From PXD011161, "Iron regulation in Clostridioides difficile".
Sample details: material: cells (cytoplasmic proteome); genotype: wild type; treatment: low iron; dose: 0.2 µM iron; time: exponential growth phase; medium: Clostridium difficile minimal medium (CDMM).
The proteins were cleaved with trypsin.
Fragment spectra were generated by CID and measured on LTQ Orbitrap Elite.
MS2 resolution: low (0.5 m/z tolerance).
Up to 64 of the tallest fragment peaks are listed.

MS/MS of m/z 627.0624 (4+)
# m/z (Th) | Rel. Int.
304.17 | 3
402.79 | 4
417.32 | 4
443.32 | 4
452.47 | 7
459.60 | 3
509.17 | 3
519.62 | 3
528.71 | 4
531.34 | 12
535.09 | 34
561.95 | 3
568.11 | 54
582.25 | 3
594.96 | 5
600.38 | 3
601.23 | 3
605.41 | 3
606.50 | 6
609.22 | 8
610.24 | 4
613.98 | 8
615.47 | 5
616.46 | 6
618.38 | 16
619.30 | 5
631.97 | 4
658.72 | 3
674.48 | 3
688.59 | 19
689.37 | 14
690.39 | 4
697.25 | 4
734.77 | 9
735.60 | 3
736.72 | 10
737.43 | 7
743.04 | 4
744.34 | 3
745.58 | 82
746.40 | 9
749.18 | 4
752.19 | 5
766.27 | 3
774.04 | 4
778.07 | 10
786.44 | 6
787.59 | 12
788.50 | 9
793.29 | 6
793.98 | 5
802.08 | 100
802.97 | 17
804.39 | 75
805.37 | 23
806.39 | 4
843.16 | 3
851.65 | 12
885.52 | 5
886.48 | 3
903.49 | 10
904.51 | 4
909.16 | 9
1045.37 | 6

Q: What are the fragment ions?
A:
m/z 304.17: y2
m/z 417.32: y3
m/z 531.34: y4
m/z 618.38: y5
m/z 689.37: y6
m/z 804.39: y7
m/z 903.49: y8
m/z 631.97: b11 2+
m/z 688.59: b12 2+
m/z 745.58: b13 2+
m/z 802.08: b14 2+
m/z 851.65: b15 2+
m/z 909.16: b16 2+
m/z 600.38: y5-H2O
m/z 786.44: y7-H2O
m/z 885.52: y8-H2O
m/z 609.22: a5
m/z 690.39: y6 isotope
m/z 805.37: y7 isotope
m/z 904.51: y8 isotope

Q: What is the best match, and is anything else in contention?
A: NFM(ox)LDDKPDAVINIVDASNIER
Conf.: very high

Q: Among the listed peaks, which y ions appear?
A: y2, y3, y4, y5, y6, y7 and y8.